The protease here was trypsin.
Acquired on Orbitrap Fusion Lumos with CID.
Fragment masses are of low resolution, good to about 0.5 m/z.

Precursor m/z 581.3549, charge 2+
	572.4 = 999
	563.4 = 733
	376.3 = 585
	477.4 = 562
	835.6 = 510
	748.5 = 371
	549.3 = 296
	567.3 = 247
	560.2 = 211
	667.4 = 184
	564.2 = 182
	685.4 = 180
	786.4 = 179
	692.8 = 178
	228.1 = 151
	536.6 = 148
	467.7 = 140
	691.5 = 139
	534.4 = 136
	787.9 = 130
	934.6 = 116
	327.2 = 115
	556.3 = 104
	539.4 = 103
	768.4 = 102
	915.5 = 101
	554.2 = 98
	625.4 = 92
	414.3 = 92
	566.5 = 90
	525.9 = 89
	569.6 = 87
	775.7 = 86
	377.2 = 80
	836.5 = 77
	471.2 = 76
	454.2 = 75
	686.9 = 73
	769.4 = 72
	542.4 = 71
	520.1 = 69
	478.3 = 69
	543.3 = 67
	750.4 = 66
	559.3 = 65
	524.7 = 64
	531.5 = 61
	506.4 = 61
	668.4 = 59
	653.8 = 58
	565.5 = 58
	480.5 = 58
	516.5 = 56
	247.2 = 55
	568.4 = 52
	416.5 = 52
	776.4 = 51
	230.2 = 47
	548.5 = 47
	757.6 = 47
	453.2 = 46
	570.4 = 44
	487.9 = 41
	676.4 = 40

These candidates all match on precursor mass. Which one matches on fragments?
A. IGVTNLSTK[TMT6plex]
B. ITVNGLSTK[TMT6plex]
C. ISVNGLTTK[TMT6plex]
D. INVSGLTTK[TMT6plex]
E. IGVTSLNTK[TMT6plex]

INVSGLTTK[TMT6plex] (D). Count the b and y ions that match: 6 for A, 6 for B, 9 for C, 14 for D and 5 for E.

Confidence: 0.99
Fragment annotation: {"b2": 228.1, "b3": 327.2, "y1": 376.3, "y1 M+1": 377.2, "b4": 414.3, "b5-H2O": 453.2, "b5-NH3": 454.2, "y7++": 467.7, "b5": 471.2, "y2": 477.4, "y2 M+1": 478.3, "a6": 556.3, "b6-NH3": 567.3, "b6-NH3 M+1": 568.4, "precursor-H2O++": 572.4, "b7-H2O": 667.4, "b7": 685.4, "y4": 691.5, "y5": 748.5, "b8-H2O": 768.4, "b8": 786.4, "y6": 835.6, "y6 M+1": 836.5, "y7": 934.6}